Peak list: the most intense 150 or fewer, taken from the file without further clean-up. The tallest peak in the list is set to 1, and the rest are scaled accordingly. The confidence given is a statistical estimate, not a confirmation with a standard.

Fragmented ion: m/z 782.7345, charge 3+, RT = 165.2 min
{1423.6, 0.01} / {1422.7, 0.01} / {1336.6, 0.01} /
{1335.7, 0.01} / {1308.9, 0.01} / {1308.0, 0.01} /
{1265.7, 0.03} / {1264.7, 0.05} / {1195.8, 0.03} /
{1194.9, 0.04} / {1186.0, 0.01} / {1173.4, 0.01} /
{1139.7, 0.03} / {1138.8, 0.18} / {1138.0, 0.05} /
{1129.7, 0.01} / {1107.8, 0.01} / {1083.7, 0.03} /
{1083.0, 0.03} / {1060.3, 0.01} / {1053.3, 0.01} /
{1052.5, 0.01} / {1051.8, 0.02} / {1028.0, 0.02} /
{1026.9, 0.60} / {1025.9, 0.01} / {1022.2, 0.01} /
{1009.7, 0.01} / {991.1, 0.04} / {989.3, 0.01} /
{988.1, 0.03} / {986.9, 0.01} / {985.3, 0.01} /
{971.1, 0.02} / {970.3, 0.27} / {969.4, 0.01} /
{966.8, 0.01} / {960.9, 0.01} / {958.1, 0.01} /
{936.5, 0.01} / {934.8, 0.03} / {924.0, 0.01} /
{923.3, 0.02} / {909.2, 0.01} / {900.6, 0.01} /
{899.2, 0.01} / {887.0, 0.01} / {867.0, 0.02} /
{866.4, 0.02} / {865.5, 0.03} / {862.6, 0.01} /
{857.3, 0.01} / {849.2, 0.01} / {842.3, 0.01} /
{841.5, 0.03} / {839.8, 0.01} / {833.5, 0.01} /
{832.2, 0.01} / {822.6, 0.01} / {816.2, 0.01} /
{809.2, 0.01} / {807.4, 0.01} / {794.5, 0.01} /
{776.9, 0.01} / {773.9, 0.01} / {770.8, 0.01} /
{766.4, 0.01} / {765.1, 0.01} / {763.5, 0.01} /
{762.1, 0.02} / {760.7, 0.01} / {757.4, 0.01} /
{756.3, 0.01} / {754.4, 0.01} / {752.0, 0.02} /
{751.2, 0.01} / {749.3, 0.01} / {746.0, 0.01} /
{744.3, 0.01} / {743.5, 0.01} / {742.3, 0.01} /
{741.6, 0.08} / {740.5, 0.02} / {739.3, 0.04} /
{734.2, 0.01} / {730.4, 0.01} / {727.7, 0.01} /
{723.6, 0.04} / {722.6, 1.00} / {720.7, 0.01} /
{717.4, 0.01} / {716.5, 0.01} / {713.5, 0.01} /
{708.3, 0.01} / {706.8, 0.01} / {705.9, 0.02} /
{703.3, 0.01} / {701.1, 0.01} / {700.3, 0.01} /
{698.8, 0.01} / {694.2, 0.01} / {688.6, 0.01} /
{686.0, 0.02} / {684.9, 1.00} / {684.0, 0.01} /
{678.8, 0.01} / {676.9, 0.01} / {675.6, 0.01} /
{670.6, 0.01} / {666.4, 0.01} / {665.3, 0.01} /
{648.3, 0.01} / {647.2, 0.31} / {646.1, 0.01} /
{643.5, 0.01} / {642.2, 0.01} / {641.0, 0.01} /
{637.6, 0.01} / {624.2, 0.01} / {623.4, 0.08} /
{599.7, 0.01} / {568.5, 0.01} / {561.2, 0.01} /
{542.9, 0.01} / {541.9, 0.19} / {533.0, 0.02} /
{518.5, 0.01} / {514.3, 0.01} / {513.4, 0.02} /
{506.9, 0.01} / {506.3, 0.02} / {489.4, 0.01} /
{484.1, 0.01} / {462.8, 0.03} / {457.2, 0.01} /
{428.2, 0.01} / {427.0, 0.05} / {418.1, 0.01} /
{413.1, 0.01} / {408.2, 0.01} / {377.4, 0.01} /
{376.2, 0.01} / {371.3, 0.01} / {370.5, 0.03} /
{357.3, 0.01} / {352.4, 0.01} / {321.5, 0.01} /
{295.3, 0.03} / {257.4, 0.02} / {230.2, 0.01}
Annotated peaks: y2 (295.3), b7^2+ (462.8), b8^2+ (506.3), b9^2+ (541.9), b12^2+ (705.9), b13^2+ (741.6), b15^2+ (841.5), y8 (865.5), b17^2+ (934.8), b18^2+ (970.3), b19^2+ (1026.9), y12 (1264.7), y12 13C (1265.7)
Possible peptides:
  (tmt)-ERPAAAVSAPC(cam)AAAEDAAILY (secure)
Modifications: a TMT 6/10/11-plex tag on the N-terminus and carbamidomethylation on C11
Molecular formula: C99[13C]4H165N26[15N]O33S
Calculated mass: 2345.1888 Da
Error: -3.1 ppm
Cleavages seen: 9 of 20
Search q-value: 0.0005

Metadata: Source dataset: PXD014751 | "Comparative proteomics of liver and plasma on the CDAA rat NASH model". Sample source (organism): Rattus norvegicus. Recorded for this sample: strain: Han Wistar (RjHan:WI); time: 12 weeks on diet; diet: CDAA and CSAA animals mixed in one TMT plex. Protein cleavage by trypsin. MS2 spectra: CID, acquired on Orbitrap Fusion Lumos. Expect fragment mass errors of up to 0.5 m/z.